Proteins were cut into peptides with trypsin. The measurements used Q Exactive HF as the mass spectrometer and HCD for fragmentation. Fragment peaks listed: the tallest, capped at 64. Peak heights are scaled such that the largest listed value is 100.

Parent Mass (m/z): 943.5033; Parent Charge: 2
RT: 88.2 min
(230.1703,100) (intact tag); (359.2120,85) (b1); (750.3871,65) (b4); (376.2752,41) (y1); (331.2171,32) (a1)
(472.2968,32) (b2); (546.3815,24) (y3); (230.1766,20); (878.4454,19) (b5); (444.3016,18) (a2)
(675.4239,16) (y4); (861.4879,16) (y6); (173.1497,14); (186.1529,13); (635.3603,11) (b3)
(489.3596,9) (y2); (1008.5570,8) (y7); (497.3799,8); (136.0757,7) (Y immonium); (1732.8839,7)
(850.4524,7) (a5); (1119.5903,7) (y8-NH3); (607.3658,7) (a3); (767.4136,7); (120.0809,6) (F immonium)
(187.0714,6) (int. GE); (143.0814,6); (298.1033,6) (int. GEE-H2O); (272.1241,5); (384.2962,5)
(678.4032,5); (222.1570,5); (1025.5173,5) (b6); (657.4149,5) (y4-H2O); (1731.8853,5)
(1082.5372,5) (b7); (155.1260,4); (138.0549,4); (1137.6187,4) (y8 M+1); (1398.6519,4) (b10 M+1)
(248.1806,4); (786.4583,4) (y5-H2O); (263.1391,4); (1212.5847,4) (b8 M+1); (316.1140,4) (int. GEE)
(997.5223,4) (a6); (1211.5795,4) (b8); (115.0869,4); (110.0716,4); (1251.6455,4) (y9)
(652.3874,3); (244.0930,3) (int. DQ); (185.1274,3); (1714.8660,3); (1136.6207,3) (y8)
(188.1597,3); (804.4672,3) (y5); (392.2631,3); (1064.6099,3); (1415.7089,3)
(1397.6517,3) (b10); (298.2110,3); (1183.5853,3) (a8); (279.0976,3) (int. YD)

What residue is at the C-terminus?
Lysine, i.e. K.

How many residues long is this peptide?
Peptide length = 12 residues.

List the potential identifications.
[+229.1629]-EIYDQFGEEGLK[+229.1629]
Est. probability: 0.99

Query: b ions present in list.
b1, b2, b3, b4, b5, b6, b7, b8 and b10.

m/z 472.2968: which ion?
The ion b2 accounts for m/z 472.2968: the first 2 residues (EI), charge 1+.